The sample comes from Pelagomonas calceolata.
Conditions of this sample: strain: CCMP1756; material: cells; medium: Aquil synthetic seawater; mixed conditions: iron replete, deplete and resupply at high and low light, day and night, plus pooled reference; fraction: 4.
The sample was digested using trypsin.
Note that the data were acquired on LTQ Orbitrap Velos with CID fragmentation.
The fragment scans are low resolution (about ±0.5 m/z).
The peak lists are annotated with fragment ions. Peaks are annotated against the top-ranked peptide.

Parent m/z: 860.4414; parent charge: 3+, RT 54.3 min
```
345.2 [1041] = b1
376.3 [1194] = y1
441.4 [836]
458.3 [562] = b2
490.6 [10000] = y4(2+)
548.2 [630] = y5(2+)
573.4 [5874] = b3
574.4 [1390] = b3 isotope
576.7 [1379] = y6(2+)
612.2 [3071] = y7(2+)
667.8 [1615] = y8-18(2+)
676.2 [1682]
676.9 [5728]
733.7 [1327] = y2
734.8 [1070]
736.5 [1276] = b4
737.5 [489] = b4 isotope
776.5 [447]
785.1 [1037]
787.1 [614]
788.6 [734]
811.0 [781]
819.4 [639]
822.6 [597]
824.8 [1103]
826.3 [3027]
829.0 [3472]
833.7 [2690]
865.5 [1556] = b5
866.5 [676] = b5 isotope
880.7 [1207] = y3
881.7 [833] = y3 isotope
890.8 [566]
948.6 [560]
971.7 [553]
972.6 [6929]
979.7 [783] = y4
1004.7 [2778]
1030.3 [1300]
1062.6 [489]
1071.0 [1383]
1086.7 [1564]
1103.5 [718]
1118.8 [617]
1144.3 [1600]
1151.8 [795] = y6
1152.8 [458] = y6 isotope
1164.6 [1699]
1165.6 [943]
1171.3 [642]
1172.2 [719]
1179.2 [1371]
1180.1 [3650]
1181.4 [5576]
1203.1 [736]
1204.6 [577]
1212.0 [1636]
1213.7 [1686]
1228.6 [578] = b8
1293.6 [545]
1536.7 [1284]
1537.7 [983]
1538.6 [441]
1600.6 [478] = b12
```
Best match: [TMT6plex]-DLDYEM[Oxidation]TDEAGDVFK[TMT6plex]K[TMT6plex]
Probability: 0.99
Calculated mass: 2578.3081 Da
Error: -2.2 ppm
Matched intensity: 36%
Cleavages seen: 13 of 15
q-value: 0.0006
Protein: AAA+ ATPase domain-containing protein (PECAL_3P11740, A0A8J2WWG8)
Protein positions: 361-376
Neutral mass: 2578.302 Da
Residues the ladder does not order: M6-D8